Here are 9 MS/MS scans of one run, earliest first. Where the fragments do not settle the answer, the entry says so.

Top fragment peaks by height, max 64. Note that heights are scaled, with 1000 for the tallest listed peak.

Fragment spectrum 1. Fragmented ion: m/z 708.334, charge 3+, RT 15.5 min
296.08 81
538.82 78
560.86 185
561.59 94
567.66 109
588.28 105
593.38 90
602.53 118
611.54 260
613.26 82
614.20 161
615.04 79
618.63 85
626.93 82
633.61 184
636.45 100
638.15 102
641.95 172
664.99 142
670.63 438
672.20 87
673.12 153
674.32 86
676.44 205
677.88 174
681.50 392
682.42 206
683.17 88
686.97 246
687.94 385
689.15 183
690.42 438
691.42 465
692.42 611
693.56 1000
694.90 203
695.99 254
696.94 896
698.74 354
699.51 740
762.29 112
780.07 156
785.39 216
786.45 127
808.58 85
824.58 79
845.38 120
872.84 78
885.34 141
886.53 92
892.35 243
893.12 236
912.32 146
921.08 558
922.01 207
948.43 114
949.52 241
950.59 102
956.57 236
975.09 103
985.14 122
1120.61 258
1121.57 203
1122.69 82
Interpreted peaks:
762.29 y7
948.43 y9 +GE
538.82 y10++ +K
780.07 y14++
808.58 y15++ +G
872.84 y16++ +Q
921.08 y17++ +P
949.52 y18++ +G
985.14 y19++ +A
588.28 b12++
681.50 b14++ +GE
975.09 b20++
Interpretation: GPAGPQGPRGD[Carbamidomethyl]KGETGEQGDR (0.20); or GPAGPQGPRGDK[Carbamidomethyl]GETGEQGDR (0.10)
The fragments leave the site open.

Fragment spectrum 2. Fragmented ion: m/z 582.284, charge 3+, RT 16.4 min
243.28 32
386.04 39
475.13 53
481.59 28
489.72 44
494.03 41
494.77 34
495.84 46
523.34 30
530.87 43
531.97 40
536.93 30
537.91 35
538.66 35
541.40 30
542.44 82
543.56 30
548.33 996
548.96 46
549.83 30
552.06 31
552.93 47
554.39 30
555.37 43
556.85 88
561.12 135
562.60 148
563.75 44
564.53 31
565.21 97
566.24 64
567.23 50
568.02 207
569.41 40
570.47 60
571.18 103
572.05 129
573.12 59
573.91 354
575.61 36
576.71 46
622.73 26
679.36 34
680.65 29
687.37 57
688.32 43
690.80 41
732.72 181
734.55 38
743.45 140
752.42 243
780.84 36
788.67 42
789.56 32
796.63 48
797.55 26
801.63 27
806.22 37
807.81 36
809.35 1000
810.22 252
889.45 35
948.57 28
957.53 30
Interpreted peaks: none made
Interpretation: no peptide assigned

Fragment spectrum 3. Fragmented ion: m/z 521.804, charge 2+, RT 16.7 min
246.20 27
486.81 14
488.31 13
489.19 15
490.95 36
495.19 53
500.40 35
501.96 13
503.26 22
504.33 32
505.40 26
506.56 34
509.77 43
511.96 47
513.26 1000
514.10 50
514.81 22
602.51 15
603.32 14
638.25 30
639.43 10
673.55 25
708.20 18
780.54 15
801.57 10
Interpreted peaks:
246.20 y2 +AR
673.55 y5 +K[Carbamidomethyl]LE
513.26 precursor-H2O++
Interpretation: QIQK[Carbamidomethyl]LEAR (0.35); or QLQK[Carbamidomethyl]LEAR (0.35)
I/L variants: identical fragment masses.

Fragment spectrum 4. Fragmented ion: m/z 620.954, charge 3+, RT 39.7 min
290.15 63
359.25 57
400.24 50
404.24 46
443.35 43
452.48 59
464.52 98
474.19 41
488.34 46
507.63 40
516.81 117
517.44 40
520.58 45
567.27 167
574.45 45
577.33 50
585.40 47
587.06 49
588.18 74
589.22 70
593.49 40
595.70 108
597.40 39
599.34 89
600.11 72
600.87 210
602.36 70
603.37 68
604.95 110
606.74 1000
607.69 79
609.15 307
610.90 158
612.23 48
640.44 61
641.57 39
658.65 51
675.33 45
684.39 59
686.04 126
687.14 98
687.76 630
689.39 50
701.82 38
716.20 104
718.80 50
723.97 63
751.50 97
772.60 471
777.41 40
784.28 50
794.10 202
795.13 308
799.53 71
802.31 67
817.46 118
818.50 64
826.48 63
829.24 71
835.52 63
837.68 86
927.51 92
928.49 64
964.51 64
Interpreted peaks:
516.81 y8++
574.45 y9++ +D
687.76 y11++ +PE
751.50 y12++ +K
795.13 y13++ +S
488.34 b4
585.40 b5 +P
829.24 b7 +ED
567.27 b5-H2O or y14-H2O+++
Interpretation: [Carbamyl]-TQSKPEDEADEWARR (0.35)

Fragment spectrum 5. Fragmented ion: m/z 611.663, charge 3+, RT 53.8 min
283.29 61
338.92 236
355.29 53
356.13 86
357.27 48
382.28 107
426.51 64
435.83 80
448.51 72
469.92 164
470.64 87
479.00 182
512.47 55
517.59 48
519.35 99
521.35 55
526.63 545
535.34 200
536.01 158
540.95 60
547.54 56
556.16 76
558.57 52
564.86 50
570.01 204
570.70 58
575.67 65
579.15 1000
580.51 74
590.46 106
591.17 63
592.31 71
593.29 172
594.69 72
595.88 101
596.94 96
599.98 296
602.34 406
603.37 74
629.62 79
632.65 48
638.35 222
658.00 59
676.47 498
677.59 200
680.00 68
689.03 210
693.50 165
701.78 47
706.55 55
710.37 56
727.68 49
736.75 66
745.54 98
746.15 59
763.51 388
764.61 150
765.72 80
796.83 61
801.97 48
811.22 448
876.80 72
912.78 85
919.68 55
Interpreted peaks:
676.47 y5
338.92 y5++
763.51 y6 +S
382.28 y6++
706.55 b6
479.00 b8++ +YS
535.34 b9++ +L
745.54 y6-H2O
469.92 b8-H2O++
526.63 b9-H2O++
570.01 b10-H2O++
579.15 b10++ or y4
677.59 y5 M+1
764.61 y6 M+1
Interpretation: IRHVISYSLSPFEQR via the M+1 peak (0.35); or IR[Deamidated]HVISYSLSPFEQR (0.20)
The extra dalton could be deamidation or an isotope peak.

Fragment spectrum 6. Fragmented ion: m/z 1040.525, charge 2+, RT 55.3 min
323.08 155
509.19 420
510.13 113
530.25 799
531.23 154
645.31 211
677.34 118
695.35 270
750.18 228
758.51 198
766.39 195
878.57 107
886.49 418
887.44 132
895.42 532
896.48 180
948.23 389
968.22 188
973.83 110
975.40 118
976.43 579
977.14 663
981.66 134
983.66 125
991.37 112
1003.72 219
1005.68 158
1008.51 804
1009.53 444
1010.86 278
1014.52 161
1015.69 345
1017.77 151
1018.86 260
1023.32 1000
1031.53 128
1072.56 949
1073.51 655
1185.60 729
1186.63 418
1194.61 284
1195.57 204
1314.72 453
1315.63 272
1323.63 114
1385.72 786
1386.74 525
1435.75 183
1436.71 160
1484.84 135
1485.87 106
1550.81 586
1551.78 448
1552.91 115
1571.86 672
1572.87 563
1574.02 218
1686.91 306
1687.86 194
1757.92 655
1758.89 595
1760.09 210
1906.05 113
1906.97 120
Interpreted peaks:
530.25 y4
645.31 y5 +D
758.51 y6 +I
886.49 y7 +Q
1015.69 y8 +E
1072.56 y9 +G
1185.60 y10 +L
1314.72 y11 +E
1385.72 y12 +A
1484.84 y13 +V
1571.86 y14 +S
1686.91 y15 +D
1757.92 y16 +A
948.23 y17++ +H
323.08 b2 +[Carbamidomethyl]-KH
509.19 b4 +AD
695.35 b6 +SV
766.39 b7 +A
895.42 b8 +E
1008.51 b9 +L
1194.61 b11 +GE
1435.75 b13 +QI
1550.81 b14 +D
1906.05 b17 +NLQ
677.34 b6-H2O
1031.53 precursor-H2O++
510.13 b4 M+1
531.23 y4 M+1
887.44 y7 M+1
896.48 b8 M+1
1009.53 b9 M+1
1073.51 y9 M+1
1186.63 y10 M+1
1195.57 b11 M+1
1315.63 y11 M+1
1386.74 y12 M+1
1436.71 b13 M+1
1485.87 y13 M+1
1551.78 b14 M+1
1572.87 y14 M+1
1687.86 y15 M+1
1758.89 y16 M+1
1906.97 b17 M+1
Interpretation: [Carbamidomethyl]-KHADSVAELGEQIDNLQR (0.35); or KH[Carbamidomethyl]ADSVAELGEQIDNLQR (0.30); or K[Carbamidomethyl]HADSVAELGEQIDNLQR (0.10)
The fragments leave the site open.

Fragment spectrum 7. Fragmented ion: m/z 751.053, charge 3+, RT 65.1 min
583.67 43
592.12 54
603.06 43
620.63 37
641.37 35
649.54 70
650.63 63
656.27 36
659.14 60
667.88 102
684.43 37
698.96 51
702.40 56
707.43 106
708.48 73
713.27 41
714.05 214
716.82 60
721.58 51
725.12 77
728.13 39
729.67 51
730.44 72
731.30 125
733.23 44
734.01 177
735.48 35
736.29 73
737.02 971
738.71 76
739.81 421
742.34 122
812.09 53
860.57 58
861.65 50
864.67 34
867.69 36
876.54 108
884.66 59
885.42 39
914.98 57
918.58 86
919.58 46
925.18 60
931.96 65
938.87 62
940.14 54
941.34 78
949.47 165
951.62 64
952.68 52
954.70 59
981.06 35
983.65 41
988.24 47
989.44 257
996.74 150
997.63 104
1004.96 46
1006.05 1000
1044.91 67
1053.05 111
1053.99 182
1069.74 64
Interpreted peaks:
918.58 y8
739.81 b13++
989.44 b17++
1053.05 b18++ +K
919.58 y8 M+1
Interpretation: IKLEQQVDDLEGSLEQEKK + a sodium ion in place of a proton (+21.982 Da) (site open) (0.90)

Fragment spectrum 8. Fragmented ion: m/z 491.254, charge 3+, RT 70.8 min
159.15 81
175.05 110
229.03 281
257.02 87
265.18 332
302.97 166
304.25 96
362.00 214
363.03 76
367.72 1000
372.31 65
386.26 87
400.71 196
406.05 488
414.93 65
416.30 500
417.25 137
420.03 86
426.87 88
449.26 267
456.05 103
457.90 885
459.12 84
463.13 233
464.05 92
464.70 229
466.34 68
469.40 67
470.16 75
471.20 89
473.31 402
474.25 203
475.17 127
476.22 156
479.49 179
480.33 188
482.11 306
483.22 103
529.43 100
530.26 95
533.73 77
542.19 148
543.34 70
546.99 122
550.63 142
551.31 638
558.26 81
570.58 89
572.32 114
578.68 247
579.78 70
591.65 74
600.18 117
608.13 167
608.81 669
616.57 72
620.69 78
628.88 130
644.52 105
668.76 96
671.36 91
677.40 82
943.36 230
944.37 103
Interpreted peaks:
175.05 y1 +R
416.30 y3 +LK
529.43 y4 +I
265.18 y4++
644.52 y5 +D
400.71 y6++ +R
457.90 y7++ +N
551.31 y8++ +W
367.72 y8+++
608.81 y9++ +D
257.02 b2 +C[Pyro-carbamidomethyl]L
372.31 b3 +D
558.26 b4 +W
414.93 b6++ +NR
943.36 b7 +D
229.03 a2
159.15 immonium W
417.25 y3 M+1
944.37 b7 M+1
Interpretation: C[Pyro-carbamidomethyl]LDWNRDILKR (0.75)

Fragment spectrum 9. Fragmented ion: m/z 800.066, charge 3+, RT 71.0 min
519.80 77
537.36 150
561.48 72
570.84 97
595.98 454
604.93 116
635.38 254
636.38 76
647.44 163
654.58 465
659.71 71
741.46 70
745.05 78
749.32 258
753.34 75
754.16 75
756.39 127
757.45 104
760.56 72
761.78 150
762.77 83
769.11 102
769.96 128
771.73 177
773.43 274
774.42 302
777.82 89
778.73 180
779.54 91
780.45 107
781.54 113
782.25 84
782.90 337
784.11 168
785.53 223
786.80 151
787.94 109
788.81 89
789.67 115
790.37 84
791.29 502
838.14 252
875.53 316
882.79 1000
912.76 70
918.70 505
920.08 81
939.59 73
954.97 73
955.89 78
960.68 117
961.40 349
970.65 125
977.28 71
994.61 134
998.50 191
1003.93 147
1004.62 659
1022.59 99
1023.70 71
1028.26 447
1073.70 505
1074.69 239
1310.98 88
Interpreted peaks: none made
Interpretation: no peptide assigned

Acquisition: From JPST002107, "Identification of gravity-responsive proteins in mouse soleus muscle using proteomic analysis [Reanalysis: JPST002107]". This sample is of Mus musculus origin. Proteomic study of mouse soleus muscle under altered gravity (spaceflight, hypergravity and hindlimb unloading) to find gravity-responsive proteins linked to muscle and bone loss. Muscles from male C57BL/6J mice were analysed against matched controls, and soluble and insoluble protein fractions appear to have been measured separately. The sample: strain: C57BL/6J; material: soleus muscle; treatment: hindlimb unloading. The protease used was trypsin. Instrument used: LTQ Orbitrap Elite. MS2 resolution: low (0.5 m/z tolerance).